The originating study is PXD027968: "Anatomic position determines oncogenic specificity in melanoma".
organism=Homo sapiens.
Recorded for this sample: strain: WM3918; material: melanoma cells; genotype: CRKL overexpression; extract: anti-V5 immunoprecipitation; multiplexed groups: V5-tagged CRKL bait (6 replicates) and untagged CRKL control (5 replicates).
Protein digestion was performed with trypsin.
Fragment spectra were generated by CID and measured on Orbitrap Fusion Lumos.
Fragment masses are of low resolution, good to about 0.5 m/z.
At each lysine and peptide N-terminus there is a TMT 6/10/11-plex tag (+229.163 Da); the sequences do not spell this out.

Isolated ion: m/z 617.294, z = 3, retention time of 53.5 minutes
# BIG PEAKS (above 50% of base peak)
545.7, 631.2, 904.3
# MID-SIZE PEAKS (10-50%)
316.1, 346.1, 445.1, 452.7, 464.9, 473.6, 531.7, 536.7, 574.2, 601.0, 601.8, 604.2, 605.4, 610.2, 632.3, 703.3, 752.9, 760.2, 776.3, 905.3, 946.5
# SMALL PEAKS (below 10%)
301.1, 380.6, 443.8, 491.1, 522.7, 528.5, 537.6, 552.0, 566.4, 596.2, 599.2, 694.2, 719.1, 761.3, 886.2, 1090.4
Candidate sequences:
1. M(ox)NIN(deam)GQWEGEVNGR - probable, 85%
2. M(ox)N(deam)INGQWEGEVNGR - unlikely, 10%
These differ only in where the modification sits.
Modifications: oxidation on M1 and deamidation on N4 | Formula: C74[13C]4H121N22[15N]O27S | Matched intensity: 82% | Bond coverage: 10 of 13 | Protein match: Crk-like protein (CRKL, P46109) | Position in protein: 269-282 | Residues the ladder does not order: M1-N2, N12-R14
Annotation (first sequence): {"y(6)++": 316.1, "y(3)": 346.1, "y(7)++": 380.6, "y(4)": 445.1, "b(6)++": 452.7, "y(8)++": 473.6, "b(2)": 491.1, "b(7)-H2O++": 536.7, "b(7)++": 545.7, "y(10)++": 566.4, "y(5)": 574.2, "b(3)": 604.2, "b(3) isotope": 605.4, "b(8)++": 610.2, "y(6)": 631.2, "y(6) isotope": 632.3, "b(10)-H2O++": 694.2, "b(10)++": 703.3, "b(4)": 719.1, "b(11)++": 752.9, "y(7)": 760.2, "y(7) isotope": 761.3, "b(5)": 776.3, "b(6)-H2O": 886.2, "b(6)": 904.3, "b(6) isotope": 905.3, "b(7)": 1090.4}